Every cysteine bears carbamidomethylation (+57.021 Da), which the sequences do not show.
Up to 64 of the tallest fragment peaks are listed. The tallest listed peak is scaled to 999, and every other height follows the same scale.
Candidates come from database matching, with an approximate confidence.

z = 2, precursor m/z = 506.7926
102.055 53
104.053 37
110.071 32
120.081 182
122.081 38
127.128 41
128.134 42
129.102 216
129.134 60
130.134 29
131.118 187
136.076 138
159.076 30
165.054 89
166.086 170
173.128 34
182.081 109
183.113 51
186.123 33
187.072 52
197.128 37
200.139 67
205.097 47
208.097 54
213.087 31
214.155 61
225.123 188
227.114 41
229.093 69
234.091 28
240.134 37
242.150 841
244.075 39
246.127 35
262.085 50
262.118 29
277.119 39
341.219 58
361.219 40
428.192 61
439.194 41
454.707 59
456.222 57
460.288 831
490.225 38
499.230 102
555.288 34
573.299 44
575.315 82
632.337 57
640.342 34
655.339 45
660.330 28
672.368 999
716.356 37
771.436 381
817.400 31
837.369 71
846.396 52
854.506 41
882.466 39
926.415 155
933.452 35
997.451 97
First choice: LQVPDSRVV, 99%
Mods: none
Formula: C44H77N13O14
Theoretical neutral mass: 1011.5713 Da
Mass error: -0.6 ppm
Share of listed intensity explained: 54%
Bond coverage: 4 of 8
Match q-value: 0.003
Source protein: U3 small nucleolar RNA-associated protein 13 C-terminal domain-containing protein (CELE_Y53C12B.1, O18215)
Protein positions: 201-209
Taxon: Caenorhabditis elegans
Observed mass: 1011.571 Da
Residues whose order the peaks leave open: L1-Q2, S6-V9
What each peak is:
mz,ion
460.288,y(4)
575.315,y(5) +D
672.368,y(6) +P
771.436,y(7) +V
242.150,b(2) +LQ
341.219,b(3) +V
655.339,y(6)-NH3
882.466,y(8)-NH3
225.123,b(2)-NH3
214.155,a(2)
197.128,internal VP
213.087,internal PD
456.222,internal PDSR
555.288,internal PDSRV

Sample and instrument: organism=Caenorhabditis elegans. Digestion enzyme: chymotrypsin.